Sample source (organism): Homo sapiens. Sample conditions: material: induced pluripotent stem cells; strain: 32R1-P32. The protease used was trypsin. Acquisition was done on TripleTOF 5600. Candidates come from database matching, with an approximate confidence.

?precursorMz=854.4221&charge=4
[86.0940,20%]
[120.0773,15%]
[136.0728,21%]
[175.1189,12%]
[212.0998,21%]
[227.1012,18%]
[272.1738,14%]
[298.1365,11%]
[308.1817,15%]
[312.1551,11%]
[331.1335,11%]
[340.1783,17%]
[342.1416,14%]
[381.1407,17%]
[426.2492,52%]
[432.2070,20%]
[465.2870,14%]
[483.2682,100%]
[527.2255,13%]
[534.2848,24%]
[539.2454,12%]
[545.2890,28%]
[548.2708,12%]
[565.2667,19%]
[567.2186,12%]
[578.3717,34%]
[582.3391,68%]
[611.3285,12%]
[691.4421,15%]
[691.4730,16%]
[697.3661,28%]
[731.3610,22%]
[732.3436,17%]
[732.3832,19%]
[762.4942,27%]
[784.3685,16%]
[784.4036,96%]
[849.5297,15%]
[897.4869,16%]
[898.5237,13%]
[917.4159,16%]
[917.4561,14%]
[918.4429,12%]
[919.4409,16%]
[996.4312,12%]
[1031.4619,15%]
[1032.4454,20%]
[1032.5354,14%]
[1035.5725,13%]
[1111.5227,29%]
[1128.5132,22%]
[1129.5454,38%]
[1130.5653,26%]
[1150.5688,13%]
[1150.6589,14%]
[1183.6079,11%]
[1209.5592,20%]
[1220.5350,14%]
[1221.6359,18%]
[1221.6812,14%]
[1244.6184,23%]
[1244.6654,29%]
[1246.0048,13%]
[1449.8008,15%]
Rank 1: ILHTLLASGEDALDFTQESEPSYISDVGPPGR (90%)
Mods: none
Elemental formula: C150H232N38O53
Theoretical neutral mass: 3413.6627 Da
Precursor error: -1.0 ppm
Explained intensity: 51%
Cleavages seen: 15 of 31
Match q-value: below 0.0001
Species: Homo sapiens
Observed mass: 3413.659 Da
Residues whose order the peaks leave open: I1-T4, G9-E10, D11-A12, L13-E20, P21-Y23, P29-G31
Labelled peaks:
y1 175.1189
y4 426.2492
y5 483.2682
y6 582.3391
y7 697.3661
y8 784.4036
y9 897.4869
y12 1244.6184
b4 465.2870
b5 578.3717
b6 691.4421
b7 762.4942
b8 849.5297
b10 1035.5725
b12 1221.6359
b12^2 611.3285
y7-H2O^2 340.1783
y11-H2O 1129.5454
y11-NH3 1130.5653
y19-NH3^2 1032.4454
int PSYIS 548.2708
immonium L/I 86.0940
immonium Y 136.0728